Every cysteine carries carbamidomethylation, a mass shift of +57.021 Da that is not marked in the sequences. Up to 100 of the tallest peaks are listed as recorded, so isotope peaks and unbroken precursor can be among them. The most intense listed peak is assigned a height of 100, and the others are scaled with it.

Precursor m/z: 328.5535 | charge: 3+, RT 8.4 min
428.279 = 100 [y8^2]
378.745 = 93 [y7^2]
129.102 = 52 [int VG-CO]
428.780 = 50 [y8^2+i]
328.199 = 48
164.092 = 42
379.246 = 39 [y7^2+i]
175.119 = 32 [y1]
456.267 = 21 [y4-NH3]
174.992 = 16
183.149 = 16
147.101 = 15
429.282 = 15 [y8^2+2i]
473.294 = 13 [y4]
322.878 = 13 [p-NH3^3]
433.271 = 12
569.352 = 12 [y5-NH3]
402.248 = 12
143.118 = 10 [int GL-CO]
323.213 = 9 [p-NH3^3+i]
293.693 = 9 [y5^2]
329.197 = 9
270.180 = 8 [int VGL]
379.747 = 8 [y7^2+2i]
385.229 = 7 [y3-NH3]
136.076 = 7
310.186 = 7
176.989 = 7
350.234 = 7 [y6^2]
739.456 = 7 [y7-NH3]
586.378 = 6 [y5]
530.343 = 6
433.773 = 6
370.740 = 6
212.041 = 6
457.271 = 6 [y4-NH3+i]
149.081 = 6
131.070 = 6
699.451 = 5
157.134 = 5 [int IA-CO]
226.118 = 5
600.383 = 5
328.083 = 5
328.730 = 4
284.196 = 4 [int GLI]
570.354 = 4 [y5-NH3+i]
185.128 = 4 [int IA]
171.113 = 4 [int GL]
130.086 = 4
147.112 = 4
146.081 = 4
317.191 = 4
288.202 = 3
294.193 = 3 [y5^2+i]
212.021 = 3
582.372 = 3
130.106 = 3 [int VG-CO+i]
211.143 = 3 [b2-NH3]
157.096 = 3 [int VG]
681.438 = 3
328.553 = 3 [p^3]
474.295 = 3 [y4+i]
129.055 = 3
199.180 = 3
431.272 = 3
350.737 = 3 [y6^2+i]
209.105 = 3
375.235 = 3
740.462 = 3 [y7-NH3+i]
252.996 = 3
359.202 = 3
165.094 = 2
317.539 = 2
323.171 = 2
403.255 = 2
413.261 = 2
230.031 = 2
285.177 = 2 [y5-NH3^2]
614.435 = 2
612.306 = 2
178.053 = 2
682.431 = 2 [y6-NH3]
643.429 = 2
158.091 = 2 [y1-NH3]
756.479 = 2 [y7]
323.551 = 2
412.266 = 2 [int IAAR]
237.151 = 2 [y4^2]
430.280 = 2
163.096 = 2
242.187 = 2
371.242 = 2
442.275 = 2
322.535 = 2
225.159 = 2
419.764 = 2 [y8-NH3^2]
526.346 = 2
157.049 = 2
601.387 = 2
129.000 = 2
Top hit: KVGLIAARR
Confidence: 99%
PTMs: none
Theoretical neutral mass: 982.6400 Da
Precursor error: -1.3 ppm
Share of listed intensity explained: 63%
Backbone bonds with an ion: 6 of 8
From protein: Large ribosomal subunit protein uL2 (Rpl8, P62918)
Position in protein: 234-242
Precursor neutral mass: 982.639 Da

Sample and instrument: Taxon: Mus musculus. Sample details: material: testis lysate; treatment: control immunoprecipitation with rabbit IgG. Proteins were proteolysed with trypsin. The mass spectrometer used was LTQ Orbitrap Elite, with HCD as the fragmentation method.